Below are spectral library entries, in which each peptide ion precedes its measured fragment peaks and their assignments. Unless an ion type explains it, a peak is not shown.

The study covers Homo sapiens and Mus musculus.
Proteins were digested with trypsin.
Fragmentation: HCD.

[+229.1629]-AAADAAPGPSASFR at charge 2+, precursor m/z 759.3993
175.12, int 27 = y1
230.17, int 100 = cleaved tag
273.21, int 29 = a1
301.21, int 51 = b1
305.16, int 5 = y2-NH3
322.19, int 5 = y2
339.17, int 5 = internal PGPS
344.25, int 13 = a2
372.24, int 33 = b2
392.19, int 17 = y3-NH3
410.20, int 7 = internal PGPSA
415.29, int 7 = a3
443.28, int 18 = b3
497.24, int 6 = internal PGPSAS
558.31, int 97 = b4
601.35, int 7 = a5
629.35, int 63 = b5
647.32, int 5 = y6-NH3
664.34, int 7 = y6
672.39, int 13 = a6
700.38, int 84 = b6
750.39, int 16 = precursor-H2O++
801.39, int 28 = y8-NH3
818.41, int 49 = y8
854.46, int 14 = b8
889.45, int 17 = y9
960.49, int 98 = y10
1075.51, int 13 = y11
1146.55, int 18 = y12
1217.59, int 26 = y13
ID confidence: almost certain

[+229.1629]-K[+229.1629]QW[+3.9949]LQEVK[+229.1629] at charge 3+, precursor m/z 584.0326
230.17, int 100 = cleaved tag
294.22, int 8 = b1++
358.25, int 14 = b2++
376.27, int 80 = y1
453.28, int 98 = b3++
475.34, int 44 = y2
509.82, int 49 = b4++
573.85, int 43 = b5++
578.03, int 7 = precursor-H2O+++
578.36, int 22 = precursor-NH3+++
587.43, int 8 = b1
604.39, int 43 = y3
638.37, int 55 = b6++
687.91, int 16 = b7++
732.45, int 39 = y4
845.53, int 28 = y5
905.56, int 8 = b3
1035.61, int 7 = y6
1163.65, int 8 = y7
1275.75, int 7 = b6
1374.82, int 7 = b7
ID confidence: highly likely

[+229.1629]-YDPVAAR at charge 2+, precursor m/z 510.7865
112.09, int 1 = imm(R-NH3)
115.09, int 2 = internal AA-CO
143.08, int 1 = internal AA
158.09, int 7 = y1-NH3
169.13, int 3 = internal PV-CO
175.12, int 26 = y1
197.13, int 3 = internal PV
229.13, int 6 = y2-NH3
230.17, int 19 = cleaved tag
246.16, int 2 = y2
268.17, int 4 = internal PVA
300.17, int 7 = y3-NH3
317.19, int 2 = y3
339.20, int 3 = internal PVAA
365.24, int 4 = a1
393.23, int 8 = b1
496.29, int 6 = y5-NH3
501.78, int 2 = precursor-H2O++
508.26, int 70 = b2
513.31, int 100 = y5
605.31, int 12 = b3
628.34, int 3 = y6
676.39, int 5 = a4
704.38, int 11 = b4
747.42, int 3 = a5
775.42, int 10 = b5
818.46, int 1 = a6
846.45, int 4 = b6
ID confidence: almost certain